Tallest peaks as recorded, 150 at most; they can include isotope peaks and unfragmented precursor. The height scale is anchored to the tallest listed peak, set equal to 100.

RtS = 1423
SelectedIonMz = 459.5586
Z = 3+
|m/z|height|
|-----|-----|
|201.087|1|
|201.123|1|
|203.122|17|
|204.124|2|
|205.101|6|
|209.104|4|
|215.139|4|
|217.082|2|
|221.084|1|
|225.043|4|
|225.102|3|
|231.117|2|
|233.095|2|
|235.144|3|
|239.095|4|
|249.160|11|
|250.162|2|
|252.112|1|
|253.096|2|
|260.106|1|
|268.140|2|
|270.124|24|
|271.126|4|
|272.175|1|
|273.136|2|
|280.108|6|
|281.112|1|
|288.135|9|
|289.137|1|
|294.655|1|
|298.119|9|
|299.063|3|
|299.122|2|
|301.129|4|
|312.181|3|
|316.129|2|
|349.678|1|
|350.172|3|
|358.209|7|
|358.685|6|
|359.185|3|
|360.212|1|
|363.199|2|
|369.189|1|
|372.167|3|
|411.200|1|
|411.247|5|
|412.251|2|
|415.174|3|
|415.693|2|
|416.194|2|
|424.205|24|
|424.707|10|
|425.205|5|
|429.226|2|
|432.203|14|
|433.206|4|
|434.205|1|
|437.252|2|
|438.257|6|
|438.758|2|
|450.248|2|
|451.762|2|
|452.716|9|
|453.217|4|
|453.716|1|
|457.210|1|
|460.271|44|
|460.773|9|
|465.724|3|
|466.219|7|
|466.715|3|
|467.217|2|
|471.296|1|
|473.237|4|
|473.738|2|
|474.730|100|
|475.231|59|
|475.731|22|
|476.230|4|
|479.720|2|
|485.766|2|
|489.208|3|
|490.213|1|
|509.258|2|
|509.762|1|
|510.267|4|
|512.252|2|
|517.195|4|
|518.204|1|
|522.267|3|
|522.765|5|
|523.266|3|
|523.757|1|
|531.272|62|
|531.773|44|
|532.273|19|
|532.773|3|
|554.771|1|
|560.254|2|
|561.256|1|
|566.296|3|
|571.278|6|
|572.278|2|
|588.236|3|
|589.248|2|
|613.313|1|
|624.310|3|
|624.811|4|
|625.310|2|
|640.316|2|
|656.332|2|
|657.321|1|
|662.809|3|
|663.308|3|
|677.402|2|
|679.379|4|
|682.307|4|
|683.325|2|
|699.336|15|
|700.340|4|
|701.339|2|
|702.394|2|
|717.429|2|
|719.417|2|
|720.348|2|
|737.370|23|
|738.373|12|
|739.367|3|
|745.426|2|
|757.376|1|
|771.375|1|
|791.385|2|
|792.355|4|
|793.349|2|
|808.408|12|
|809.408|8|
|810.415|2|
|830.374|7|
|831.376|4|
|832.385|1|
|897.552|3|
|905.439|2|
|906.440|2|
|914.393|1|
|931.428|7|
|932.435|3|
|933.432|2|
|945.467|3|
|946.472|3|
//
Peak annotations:
205.101,internal TM-CO
215.139,internal IT
233.095,internal TM
260.106,internal MQ
288.135,a2
289.137,a2 iso1
294.655,y4++
298.119,b2-H2O
299.122,b2-H2O iso1
316.129,b2
350.172,y5-NH3++
358.685,y5++
359.185,y5++ iso1
411.200,b3-H2O
415.174,y3-NH3
415.693,y6-NH3++
416.194,y6-NH3++ iso1
424.205,y6++
424.707,y6++ iso1
425.205,y6++ iso2
432.203,y3
433.206,y3 iso1
465.724,y7-H2O++
466.219,y7-NH3++
473.237,b7++
473.738,b7++ iso1
474.730,y7++
475.231,y7++ iso1
475.731,y7++ iso2
476.230,y7++ iso3
512.252,b4-H2O
522.267,y8-H2O++
531.272,y8++
531.773,y8++ iso1
532.273,y8++ iso2
532.773,y8++ iso3
571.278,y4-NH3
572.278,y4-NH3 iso1
624.310,y9++
624.811,y9++ iso1
625.310,y9++ iso2
699.336,y5-NH3
700.340,y5-NH3 iso1
701.339,y5-NH3 iso2
830.374,y6-NH3
831.376,y6-NH3 iso1
832.385,y6-NH3 iso2
931.428,y7-NH3
932.435,y7-NH3 iso1
933.432,y7-NH3 iso2
945.467,b7
946.472,b7 iso1
Assignment: EWITMQRPC(+57.02)R
Match probability: 0.99
Other contenders: none found
Mods: carbamidomethylation on C9
Chemical formula: C58H93N19O16S2
Backbone bonds with an ion: 7 of 9
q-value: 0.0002
Measured neutral mass: 1375.654 Da
Stretches of unproven order: P8-R10

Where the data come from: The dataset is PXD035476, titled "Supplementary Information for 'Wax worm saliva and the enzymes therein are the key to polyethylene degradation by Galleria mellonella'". Derived from Galleria mellonella. Sample conditions: material: saliva; time: larva; medium: beeswax. The proteins had been digested by trypsin. The mass spectrometer used for acquisition was Q Exactive HF.